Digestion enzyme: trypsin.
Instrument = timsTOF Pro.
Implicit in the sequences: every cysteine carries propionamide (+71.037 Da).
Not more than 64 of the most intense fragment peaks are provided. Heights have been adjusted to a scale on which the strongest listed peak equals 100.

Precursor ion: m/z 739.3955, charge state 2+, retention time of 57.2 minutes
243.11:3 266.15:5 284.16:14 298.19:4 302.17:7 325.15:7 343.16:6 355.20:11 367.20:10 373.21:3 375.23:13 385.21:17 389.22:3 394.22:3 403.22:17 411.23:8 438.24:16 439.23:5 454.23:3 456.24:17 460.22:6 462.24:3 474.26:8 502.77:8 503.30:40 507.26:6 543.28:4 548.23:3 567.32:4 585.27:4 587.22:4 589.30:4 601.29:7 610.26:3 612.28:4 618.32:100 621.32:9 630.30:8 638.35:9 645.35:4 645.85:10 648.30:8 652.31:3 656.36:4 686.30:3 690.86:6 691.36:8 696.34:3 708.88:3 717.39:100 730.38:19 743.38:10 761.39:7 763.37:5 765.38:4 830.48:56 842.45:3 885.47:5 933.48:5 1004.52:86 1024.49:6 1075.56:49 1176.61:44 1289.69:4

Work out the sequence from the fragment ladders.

At charge 2+, a precursor m/z of 739.3955 gives a neutral mass of 1476.776 Da.

y series, C-terminal end first, starting from the mass of water plus a proton (19.018):
y? 375.23: +356.21 = a gap, not read here
y? 503.30: +128.07 = Q
y? 618.32: +115.02 = D
y? 717.39: +99.07 = V
y? 830.48: +113.09 = L/I
y? 1004.52: +174.04 = C(+71.04)
y? 1075.56: +71.04 = A
y? 1176.61: +101.05 = T
y? 1289.69: +113.08 = L/I
How far from the last y ion to MH+? 188.09 = tentatively S + T, order unknown

Starting from a proton (1.007), the b series reads from the N-terminus:
b? 302.17: +301.16 = a gap, not read here
b? 403.22: +101.05 = T
b? 474.26: +71.04 = A
b? 648.30: +174.04 = C(+71.04)
b? 761.39: +113.09 = L/I

From these steps alone: (188.09 Da)LTACLVDQ(356.21 Da). Mass does not tell L from I, so L stands for either.

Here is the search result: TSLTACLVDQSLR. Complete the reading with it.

188.09 = TS (calculated 188.080)
356.21 = SLR (calculated 356.217)
Whole peptide: calculated 1476.761 Da, measured 1476.776.

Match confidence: 99%
Identified fragments: 618.32 [y5], 717.39 [y6], 1004.52 [y8], 830.48 [y7], 1075.56 [y9], 1176.61 [y10], 503.30 [y4], 730.38 [prec-H2O++], 385.21 [b4-H2O], 456.24 [b5-H2O], 403.22 [b4], 284.16 [b3-H2O], 375.23 [y3], 743.38 [b7-H2O], 474.26 [b5], 502.77 [y8++], 648.30 [b6], 630.30 [b6-H2O], 761.39 [b7], 601.29 [y5-NH3], 302.17 [b3], 460.22 [int LTAC], 343.16 [int VDQ], 645.35 [y11++], 1289.69 [y11], 373.21 [int SLTA], 842.45 [b8-H2O]